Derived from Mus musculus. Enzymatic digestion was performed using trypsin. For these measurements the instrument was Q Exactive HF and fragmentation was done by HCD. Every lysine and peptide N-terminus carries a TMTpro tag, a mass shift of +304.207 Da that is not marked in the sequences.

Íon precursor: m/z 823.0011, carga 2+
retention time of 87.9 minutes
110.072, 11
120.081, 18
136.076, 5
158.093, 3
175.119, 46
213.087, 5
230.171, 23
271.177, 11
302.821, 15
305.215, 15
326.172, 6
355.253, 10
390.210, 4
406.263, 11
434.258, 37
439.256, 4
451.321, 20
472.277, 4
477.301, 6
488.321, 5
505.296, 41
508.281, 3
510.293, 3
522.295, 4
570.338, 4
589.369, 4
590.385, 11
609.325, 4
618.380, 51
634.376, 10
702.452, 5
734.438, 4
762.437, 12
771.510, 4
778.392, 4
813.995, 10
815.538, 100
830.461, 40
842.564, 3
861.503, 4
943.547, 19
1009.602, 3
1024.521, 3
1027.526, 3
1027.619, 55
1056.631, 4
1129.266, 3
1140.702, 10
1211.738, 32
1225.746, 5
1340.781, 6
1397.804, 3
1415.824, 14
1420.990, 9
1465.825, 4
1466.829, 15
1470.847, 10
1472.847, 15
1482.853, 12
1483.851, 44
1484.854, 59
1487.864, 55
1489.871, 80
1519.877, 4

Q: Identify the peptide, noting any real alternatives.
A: {"EALPDILTSIIR": "99%"}

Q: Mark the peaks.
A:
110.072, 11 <?>
120.081, 18 <?>
136.076, 5 <?>
158.093, 3 <y1-NH3+>
175.119, 46 <y1+>
213.087, 5 <int. PD>
230.171, 23 <?>
271.177, 11 <y2-NH3+>
302.821, 15 <?>
305.215, 15 <cleaved tag>
326.172, 6 <int. LPD>
355.253, 10 <?>
390.210, 4 <?>
406.263, 11 <a1+>
434.258, 37 <b1+>
439.256, 4 <int. LPDI>
451.321, 20 <?>
472.277, 4 <?>
477.301, 6 <a2+>
488.321, 5 <y4+>
505.296, 41 <b2+>
508.281, 3 <?>
510.293, 3 <?>
522.295, 4 <?>
570.338, 4 <?>
589.369, 4 <y5+>
590.385, 11 <a3+>
609.325, 4 <?>
618.380, 51 <b3+>
634.376, 10 <?>
702.452, 5 <y6+>
734.438, 4 <?>
762.437, 12 <?>
771.510, 4 <?>
778.392, 4 <?>
813.995, 10 <parent-H2O++>
815.538, 100 <y7+>
830.461, 40 <b5+>
842.564, 3 <?>
861.503, 4 <?>
943.547, 19 <b6+>
1009.602, 3 <y9-H2O+>
1024.521, 3 <?>
1027.526, 3 <?>
1027.619, 55 <y9+>
1056.631, 4 <b7+>
1129.266, 3 <?>
1140.702, 10 <y10+>
1211.738, 32 <y11+>
1225.746, 5 <?>
1340.781, 6 <?>
1397.804, 3 <?>
1415.824, 14 <?>
1420.990, 9 <?>
1465.825, 4 <?>
1466.829, 15 <?>
1470.847, 10 <?>
1472.847, 15 <?>
1482.853, 12 <?>
1483.851, 44 <?>
1484.854, 59 <?>
1487.864, 55 <?>
1489.871, 80 <?>
1519.877, 4 <?>